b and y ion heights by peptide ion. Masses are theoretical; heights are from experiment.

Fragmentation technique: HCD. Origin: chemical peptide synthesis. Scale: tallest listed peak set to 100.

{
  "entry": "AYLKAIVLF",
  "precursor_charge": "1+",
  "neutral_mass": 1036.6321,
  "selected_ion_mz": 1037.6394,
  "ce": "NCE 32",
  "mz": [547.3239, 660.4079, 235.1077, 759.4763, 348.1918, 476.2867, 872.5604, 690.4549],
  "relInt": [100, 77, 47, 42, 34, 28, 17, 7],
  "assignment": ["b5", "b6", "b2", "b7", "b3", "b4", "b8", "y6"]
}

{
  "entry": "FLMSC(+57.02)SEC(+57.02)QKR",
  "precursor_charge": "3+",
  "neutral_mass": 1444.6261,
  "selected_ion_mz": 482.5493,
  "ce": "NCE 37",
  "mz": [807.3777, 1054.4404, 527.7239, 591.3032, 175.1190, 967.4084, 720.3458, 484.2079, 261.1598, 593.2441, 431.2725, 303.2139, 404.1925, 1185.4810, 296.1552, 360.6765],
  "relInt": [100, 58, 48, 46, 42, 40, 38, 31, 19, 17, 14, 12, 11, 3, 3, 1],
  "assignment": ["y6", "y8", "y8++", "y4", "y1", "y7", "y5", "y7++", "b2", "y9++", "y3", "y2", "y6++", "y9", "y4++", "y5++"]
}

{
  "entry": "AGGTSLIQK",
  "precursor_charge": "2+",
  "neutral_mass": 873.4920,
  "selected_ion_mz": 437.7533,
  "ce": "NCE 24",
  "mz": [746.4407, 803.4622, 588.3715, 129.0659, 147.1128, 689.4192, 275.1714, 388.2554, 501.3395, 186.0873, 287.1350, 373.7240, 600.3351, 402.2347, 487.2511, 345.2133, 374.1670, 294.6894],
  "relInt": [100, 99, 79, 52, 34, 30, 23, 21, 17, 16, 16, 11, 8, 8, 8, 6, 2, 1],
  "assignment": ["y7", "y8", "y5", "b2", "y1", "y6", "y2", "y3", "y4", "b3", "b4", "y7++", "b7", "y8++", "b6", "y6++", "b5", "y5++"]
}